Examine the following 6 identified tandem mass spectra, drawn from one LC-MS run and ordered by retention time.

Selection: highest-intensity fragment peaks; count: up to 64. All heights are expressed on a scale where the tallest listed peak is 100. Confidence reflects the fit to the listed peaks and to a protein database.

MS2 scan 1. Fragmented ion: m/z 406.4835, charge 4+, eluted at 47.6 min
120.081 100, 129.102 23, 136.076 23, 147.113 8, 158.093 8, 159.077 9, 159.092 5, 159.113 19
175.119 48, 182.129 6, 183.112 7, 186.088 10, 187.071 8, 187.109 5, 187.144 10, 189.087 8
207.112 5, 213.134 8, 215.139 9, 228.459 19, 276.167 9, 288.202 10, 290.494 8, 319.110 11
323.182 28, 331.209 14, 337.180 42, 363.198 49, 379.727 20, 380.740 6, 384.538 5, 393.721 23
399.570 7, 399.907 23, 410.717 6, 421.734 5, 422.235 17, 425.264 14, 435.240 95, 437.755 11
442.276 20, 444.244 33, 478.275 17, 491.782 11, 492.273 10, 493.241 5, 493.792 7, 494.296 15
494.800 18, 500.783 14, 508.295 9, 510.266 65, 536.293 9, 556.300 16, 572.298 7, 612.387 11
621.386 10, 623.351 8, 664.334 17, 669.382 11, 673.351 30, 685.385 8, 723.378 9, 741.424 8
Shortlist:
* HRLEHLTLIFSTR (very high, 99%)
Formula: C73H119N23O19; Explained intensity: 54%; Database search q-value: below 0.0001
Identified fragments:
120.081 100 immonium F, 129.102 23 ?, 136.076 23 ?, 147.113 8 ?, 158.093 8 y1-NH3+, 159.077 9 ?, 159.092 5 ?, 159.113 19 ?
175.119 48 y1+, 182.129 6 ?, 183.112 7 ?, 186.088 10 ?, 187.071 8 ?, 187.109 5 ?, 187.144 10 int LT-CO, 189.087 8 int ST
207.112 5 ?, 213.134 8 ?, 215.139 9 int LT, 228.459 19 ?, 276.167 9 y2+, 288.202 10 ?, 290.494 8 ?, 319.110 11 ?
323.182 28 ?, 331.209 14 ?, 337.180 42 b5++, 363.198 49 y3+, 379.727 20 ?, 380.740 6 ?, 384.538 5 ?, 393.721 23 b6++
399.570 7 ?, 399.907 23 ?, 410.717 6 ?, 421.734 5 ?, 422.235 17 ?, 425.264 14 ?, 435.240 95 b7-H2O++, 437.755 11 ?
442.276 20 ?, 444.244 33 b7++, 478.275 17 ?, 491.782 11 b8-H2O++, 492.273 10 b8-NH3++, 493.241 5 y4-NH3+, 493.792 7 ?, 494.296 15 ?
494.800 18 ?, 500.783 14 b8++, 508.295 9 a4+, 510.266 65 y4+, 536.293 9 b4+, 556.300 16 ?, 572.298 7 ?, 612.387 11 ?
621.386 10 ?, 623.351 8 y5+, 664.334 17 ?, 669.382 11 ?, 673.351 30 b5+, 685.385 8 ?, 723.378 9 ?, 741.424 8 ?

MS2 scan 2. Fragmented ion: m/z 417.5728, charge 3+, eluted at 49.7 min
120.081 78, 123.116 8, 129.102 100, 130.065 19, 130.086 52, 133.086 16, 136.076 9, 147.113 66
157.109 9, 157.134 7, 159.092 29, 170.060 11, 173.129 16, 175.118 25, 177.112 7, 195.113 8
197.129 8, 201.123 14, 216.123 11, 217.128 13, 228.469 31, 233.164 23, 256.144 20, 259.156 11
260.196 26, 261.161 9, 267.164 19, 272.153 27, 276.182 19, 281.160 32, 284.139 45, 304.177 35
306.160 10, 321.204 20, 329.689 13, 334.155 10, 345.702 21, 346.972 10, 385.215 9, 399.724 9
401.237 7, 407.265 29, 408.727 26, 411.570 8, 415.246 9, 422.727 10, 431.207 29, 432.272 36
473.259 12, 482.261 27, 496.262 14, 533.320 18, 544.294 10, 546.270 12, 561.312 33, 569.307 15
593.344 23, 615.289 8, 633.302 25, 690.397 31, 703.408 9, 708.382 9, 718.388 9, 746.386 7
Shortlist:
* RFKEPWFLK (very high, 99%)
Formula: C63H91N15O12; Explained intensity: 65%; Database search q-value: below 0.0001
Identified fragments:
120.081 78 immonium F, 123.116 8 ?, 129.102 100 y1-H2O+, 130.065 19 ?, 130.086 52 y1-NH3+, 133.086 16 ?, 136.076 9 ?, 147.113 66 y1+
157.109 9 ?, 157.134 7 ?, 159.092 29 immonium W, 170.060 11 ?, 173.129 16 ?, 175.118 25 ?, 177.112 7 ?, 195.113 8 ?
197.129 8 ?, 201.123 14 ?, 216.123 11 ?, 217.128 13 ?, 228.469 31 ?, 233.164 23 int FL-CO, 256.144 20 int PW-CO, 259.156 11 ?
260.196 26 y2+, 261.161 9 int FL, 267.164 19 ?, 272.153 27 b4-H2O++, 276.182 19 a2+, 281.160 32 b4++, 284.139 45 int PW, 304.177 35 b2+
306.160 10 int WF-CO, 321.204 20 ?, 329.689 13 b5++, 334.155 10 int WF, 345.702 21 y5++, 346.972 10 ?, 385.215 9 ?, 399.724 9 ?
401.237 7 ?, 407.265 29 y3+, 408.727 26 ?, 411.570 8 precursor-H2O+++, 415.246 9 b3-NH3+, 422.727 10 b6++, 431.207 29 int PWF, 432.272 36 b3+
473.259 12 ?, 482.261 27 ?, 496.262 14 b7++, 533.320 18 a4+, 544.294 10 int PWFL, 546.270 12 ?, 561.312 33 b4+, 569.307 15 ?
593.344 23 y4+, 615.289 8 ?, 633.302 25 ?, 690.397 31 y5+, 703.408 9 ?, 708.382 9 ?, 718.388 9 ?, 746.386 7 ?

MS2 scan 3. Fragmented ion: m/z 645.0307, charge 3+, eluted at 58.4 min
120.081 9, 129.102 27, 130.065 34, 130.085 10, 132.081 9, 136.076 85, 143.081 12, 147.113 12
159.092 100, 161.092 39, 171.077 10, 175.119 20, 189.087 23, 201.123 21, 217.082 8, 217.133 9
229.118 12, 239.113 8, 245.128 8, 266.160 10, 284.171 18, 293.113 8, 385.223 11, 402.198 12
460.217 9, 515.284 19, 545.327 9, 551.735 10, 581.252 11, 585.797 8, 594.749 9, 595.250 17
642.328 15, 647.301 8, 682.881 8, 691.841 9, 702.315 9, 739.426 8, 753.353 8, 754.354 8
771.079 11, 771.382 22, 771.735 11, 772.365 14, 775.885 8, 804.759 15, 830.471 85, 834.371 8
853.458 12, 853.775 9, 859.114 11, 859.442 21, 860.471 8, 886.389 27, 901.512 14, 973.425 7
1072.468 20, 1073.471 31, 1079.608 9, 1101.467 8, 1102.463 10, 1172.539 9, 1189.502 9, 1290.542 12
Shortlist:
* VENLLWVDKYKPTSLK (high, 90%)
Formula: C91H145N21O25; Explained intensity: 28%; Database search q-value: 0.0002
Identified fragments:
120.081 9 ?, 129.102 27 y1-H2O+, 130.065 34 ?, 130.085 10 y1-NH3+, 132.081 9 ?, 136.076 85 immonium Y, 143.081 12 ?, 147.113 12 y1+
159.092 100 immonium W, 161.092 39 ?, 171.077 10 ?, 175.119 20 ?, 189.087 23 ?, 201.123 21 a2+, 217.082 8 ?, 217.133 9 ?
229.118 12 b2+, 239.113 8 ?, 245.128 8 ?, 266.160 10 ?, 284.171 18 ?, 293.113 8 ?, 385.223 11 ?, 402.198 12 ?
460.217 9 ?, 515.284 19 ?, 545.327 9 y5+, 551.735 10 ?, 581.252 11 ?, 585.797 8 ?, 594.749 9 ?, 595.250 17 ?
642.328 15 ?, 647.301 8 ?, 682.881 8 y11++, 691.841 9 ?, 702.315 9 ?, 739.426 8 y12++, 753.353 8 ?, 754.354 8 ?
771.079 11 ?, 771.382 22 ?, 771.735 11 ?, 772.365 14 ?, 775.885 8 ?, 804.759 15 ?, 830.471 85 ?, 834.371 8 ?
853.458 12 ?, 853.775 9 ?, 859.114 11 ?, 859.442 21 ?, 860.471 8 ?, 886.389 27 ?, 901.512 14 ?, 973.425 7 ?
1072.468 20 ?, 1073.471 31 ?, 1079.608 9 y9+, 1101.467 8 ?, 1102.463 10 ?, 1172.539 9 ?, 1189.502 9 ?, 1290.542 12 ?

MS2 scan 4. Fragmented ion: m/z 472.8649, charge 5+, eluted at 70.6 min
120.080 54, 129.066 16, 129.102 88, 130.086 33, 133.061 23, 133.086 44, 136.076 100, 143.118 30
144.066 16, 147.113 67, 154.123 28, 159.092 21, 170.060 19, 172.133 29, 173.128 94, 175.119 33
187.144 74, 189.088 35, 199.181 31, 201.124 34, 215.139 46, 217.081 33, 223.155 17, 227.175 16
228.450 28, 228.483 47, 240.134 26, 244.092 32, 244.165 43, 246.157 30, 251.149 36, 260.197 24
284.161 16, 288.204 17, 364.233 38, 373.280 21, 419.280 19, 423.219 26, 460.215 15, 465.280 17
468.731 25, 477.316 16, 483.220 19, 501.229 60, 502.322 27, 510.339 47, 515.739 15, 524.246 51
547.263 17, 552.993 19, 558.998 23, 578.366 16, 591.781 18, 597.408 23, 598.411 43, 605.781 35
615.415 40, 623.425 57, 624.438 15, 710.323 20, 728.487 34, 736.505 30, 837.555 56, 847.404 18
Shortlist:
* DQKEPPSHQYLSLTLLHLLK (very high, 99%)
Formula: C108H174N28O31; Explained intensity: 44%; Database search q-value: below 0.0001
Identified fragments:
120.080 54 ?, 129.066 16 ?, 129.102 88 y1-H2O+, 130.086 33 y1-NH3+, 133.061 23 ?, 133.086 44 ?, 136.076 100 immonium Y, 143.118 30 ?
144.066 16 ?, 147.113 67 y1+, 154.123 28 ?, 159.092 21 ?, 170.060 19 ?, 172.133 29 ?, 173.128 94 ?, 175.119 33 ?
187.144 74 y3++, 189.088 35 ?, 199.181 31 ?, 201.124 34 ?, 215.139 46 ?, 217.081 33 ?, 223.155 17 ?, 227.175 16 ?
228.450 28 ?, 228.483 47 ?, 240.134 26 ?, 244.092 32 b2+, 244.165 43 ?, 246.157 30 ?, 251.149 36 ?, 260.197 24 y2+
284.161 16 ?, 288.204 17 ?, 364.233 38 int LLH, 373.280 21 y3+, 419.280 19 y7++, 423.219 26 ?, 460.215 15 b8++, 465.280 17 int TLLH
468.731 25 ?, 477.316 16 int LLHL, 483.220 19 b4-H2O+, 501.229 60 b4+, 502.322 27 ?, 510.339 47 y4+, 515.739 15 ?, 524.246 51 b9++
547.263 17 int PPSHQ, 552.993 19 ?, 558.998 23 ?, 578.366 16 ?, 591.781 18 ?, 597.408 23 ?, 598.411 43 ?, 605.781 35 b10++
615.415 40 ?, 623.425 57 y5+, 624.438 15 ?, 710.323 20 int PPSHQY, 728.487 34 ?, 736.505 30 y6+, 837.555 56 y7+, 847.404 18 ?

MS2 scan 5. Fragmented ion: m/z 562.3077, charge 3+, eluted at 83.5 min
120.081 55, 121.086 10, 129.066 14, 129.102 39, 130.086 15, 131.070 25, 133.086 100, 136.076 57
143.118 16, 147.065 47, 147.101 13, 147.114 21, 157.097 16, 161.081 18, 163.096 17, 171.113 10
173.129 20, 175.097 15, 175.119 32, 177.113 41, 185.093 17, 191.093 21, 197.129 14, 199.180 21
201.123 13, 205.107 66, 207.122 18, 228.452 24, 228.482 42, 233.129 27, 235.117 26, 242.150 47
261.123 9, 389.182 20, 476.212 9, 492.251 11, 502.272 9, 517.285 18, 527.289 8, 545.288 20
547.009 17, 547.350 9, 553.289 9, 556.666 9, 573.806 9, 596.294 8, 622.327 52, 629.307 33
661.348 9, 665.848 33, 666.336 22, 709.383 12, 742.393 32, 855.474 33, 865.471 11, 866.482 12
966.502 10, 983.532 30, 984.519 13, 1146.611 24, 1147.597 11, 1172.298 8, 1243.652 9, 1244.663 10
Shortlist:
* AGLLSPYQILHECLK (very high, 99%)
Formula: C77H125N19O21S; Explained intensity: 35%; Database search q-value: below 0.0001
Identified fragments:
120.081 55 ?, 121.086 10 ?, 129.066 14 b2+, 129.102 39 y1-H2O+, 130.086 15 y1-NH3+, 131.070 25 ?, 133.086 100 ?, 136.076 57 immonium Y
143.118 16 ?, 147.065 47 ?, 147.101 13 ?, 147.114 21 y1+, 157.097 16 ?, 161.081 18 ?, 163.096 17 ?, 171.113 10 ?
173.129 20 ?, 175.097 15 ?, 175.119 32 ?, 177.113 41 ?, 185.093 17 ?, 191.093 21 ?, 197.129 14 ?, 199.180 21 ?
201.123 13 ?, 205.107 66 ?, 207.122 18 ?, 228.452 24 ?, 228.482 42 ?, 233.129 27 ?, 235.117 26 ?, 242.150 47 b3+
261.123 9 ?, 389.182 20 int PYQ, 476.212 9 int SPYQ, 492.251 11 y4+, 502.272 9 ?, 517.285 18 ?, 527.289 8 ?, 545.288 20 ?
547.009 17 ?, 547.350 9 ?, 553.289 9 ?, 556.666 9 ?, 573.806 9 y9++, 596.294 8 ?, 622.327 52 y10++, 629.307 33 y5+
661.348 9 ?, 665.848 33 y11++, 666.336 22 ?, 709.383 12 ?, 742.393 32 y6+, 855.474 33 y7+, 865.471 11 ?, 866.482 12 ?
966.502 10 y8-NH3+, 983.532 30 y8+, 984.519 13 ?, 1146.611 24 y9+, 1147.597 11 ?, 1172.298 8 ?, 1243.652 9 y10+, 1244.663 10 y10+ iso1

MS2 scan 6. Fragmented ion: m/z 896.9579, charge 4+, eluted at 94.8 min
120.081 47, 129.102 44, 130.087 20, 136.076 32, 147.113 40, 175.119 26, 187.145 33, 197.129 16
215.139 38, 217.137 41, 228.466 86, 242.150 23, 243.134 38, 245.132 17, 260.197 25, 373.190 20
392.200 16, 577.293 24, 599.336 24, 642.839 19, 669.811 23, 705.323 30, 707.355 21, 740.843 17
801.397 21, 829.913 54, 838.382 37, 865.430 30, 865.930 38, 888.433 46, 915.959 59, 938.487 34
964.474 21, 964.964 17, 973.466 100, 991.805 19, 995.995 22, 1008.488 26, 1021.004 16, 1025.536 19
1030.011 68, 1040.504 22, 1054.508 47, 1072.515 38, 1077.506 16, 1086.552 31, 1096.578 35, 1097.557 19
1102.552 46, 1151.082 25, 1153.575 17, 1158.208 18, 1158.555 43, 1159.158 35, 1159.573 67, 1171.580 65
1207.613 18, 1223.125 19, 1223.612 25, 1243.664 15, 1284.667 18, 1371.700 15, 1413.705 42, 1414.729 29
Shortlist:
* KEIEVDSSPSVLEILDTAGTEQFASMRDLYIK (very high, 99%)
Formula: C157H254N38O55S; Explained intensity: 61%; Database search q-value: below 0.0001
Identified fragments:
120.081 47 immonium F, 129.102 44 y1-H2O+, 130.087 20 y1-NH3+, 136.076 32 immonium Y, 147.113 40 y1+, 175.119 26 ?, 187.145 33 ?, 197.129 16 ?
215.139 38 int EI-CO, 217.137 41 ?, 228.466 86 ?, 242.150 23 ?, 243.134 38 int EI, 245.132 17 ?, 260.197 25 y2+, 373.190 20 ?
392.200 16 b7-H2O++, 577.293 24 y15+++, 599.336 24 b5+, 642.839 19 b12++, 669.811 23 ?, 705.323 30 ?, 707.355 21 b13++, 740.843 17 ?
801.397 21 b7+, 829.913 54 y14++, 838.382 37 ?, 865.430 30 y15++, 865.930 38 y15++ iso1, 888.433 46 b8+, 915.959 59 y16++, 938.487 34 ?
964.474 21 y17-H2O++, 964.964 17 y17-NH3++, 973.466 100 y17++, 991.805 19 ?, 995.995 22 ?, 1008.488 26 ?, 1021.004 16 y18-H2O++, 1025.536 19 y8+
1030.011 68 y18++, 1040.504 22 ?, 1054.508 47 b10-H2O+, 1072.515 38 b10+, 1077.506 16 ?, 1086.552 31 y19++, 1096.578 35 y9+, 1097.557 19 ?
1102.552 46 ?, 1151.082 25 y20++, 1153.575 17 b11-H2O+, 1158.208 18 ?, 1158.555 43 ?, 1159.158 35 ?, 1159.573 67 ?, 1171.580 65 b11+
1207.613 18 y21++, 1223.125 19 ?, 1223.612 25 ?, 1243.664 15 y10+, 1284.667 18 b12+, 1371.700 15 y11+, 1413.705 42 b13+, 1414.729 29 ?

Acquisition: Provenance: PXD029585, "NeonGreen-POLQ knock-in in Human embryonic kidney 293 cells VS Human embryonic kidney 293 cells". Organism of origin: Homo sapiens. Recorded for this sample: strain: HEK-293T; material: nuclear extract; extract: mNeonGreen-Trap immunoprecipitation. The peptides come from proteins digested with trypsin. Mass spectrometer: Orbitrap Exploris 480. Fragmentation method: HCD.